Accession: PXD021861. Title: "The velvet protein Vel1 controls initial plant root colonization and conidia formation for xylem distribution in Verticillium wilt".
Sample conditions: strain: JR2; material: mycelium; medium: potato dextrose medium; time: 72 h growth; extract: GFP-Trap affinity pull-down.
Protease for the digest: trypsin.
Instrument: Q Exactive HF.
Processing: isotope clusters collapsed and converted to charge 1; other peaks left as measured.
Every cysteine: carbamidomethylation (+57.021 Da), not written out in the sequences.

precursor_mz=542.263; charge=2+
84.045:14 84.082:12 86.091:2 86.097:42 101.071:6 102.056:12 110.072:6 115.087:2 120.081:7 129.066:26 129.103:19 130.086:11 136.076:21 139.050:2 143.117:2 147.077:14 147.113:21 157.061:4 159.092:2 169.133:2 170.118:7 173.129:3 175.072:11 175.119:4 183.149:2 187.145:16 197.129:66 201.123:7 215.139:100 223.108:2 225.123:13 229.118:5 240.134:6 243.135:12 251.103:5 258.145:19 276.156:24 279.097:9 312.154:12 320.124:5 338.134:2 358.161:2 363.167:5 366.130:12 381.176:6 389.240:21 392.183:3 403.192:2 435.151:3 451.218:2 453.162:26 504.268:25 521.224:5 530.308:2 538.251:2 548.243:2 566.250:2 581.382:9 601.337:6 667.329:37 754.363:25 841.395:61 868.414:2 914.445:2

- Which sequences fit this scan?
  EISSYDIEK (prob. 0.99)

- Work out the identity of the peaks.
  147.113  y1
276.156  y2
389.240  y3
504.268  y4
667.329  y5
754.363  y6
841.395  y7
243.135  b2
129.103  y1-18
130.086  y1-17
258.145  y2-18
225.123  b2-18
312.154  b3-18
102.056  a1
215.139  a2
147.077  internal SS-28
157.061  internal SS-18
173.129  internal IS-28
175.072  internal SS
201.123  internal IS
223.108  internal SY-28
229.118  internal DI
251.103  internal SY
279.097  internal YD
320.124  internal SSY-18
338.134  internal SSY
358.161  internal DIE
366.130  internal SYD
392.183  internal YDI
451.218  internal ISSY
453.162  internal SSYD
521.224  internal YDIE
84.045  E-18 immonium
84.082  K-17 immonium
86.097  L/I immonium
136.076  Y immonium

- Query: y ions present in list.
  y1, y2, y3, y4, y5, y6 and y7.

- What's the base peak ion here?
  Identity of m/z 215.139: a2 - the first 2 residues (EI), charge 1+, minus CO.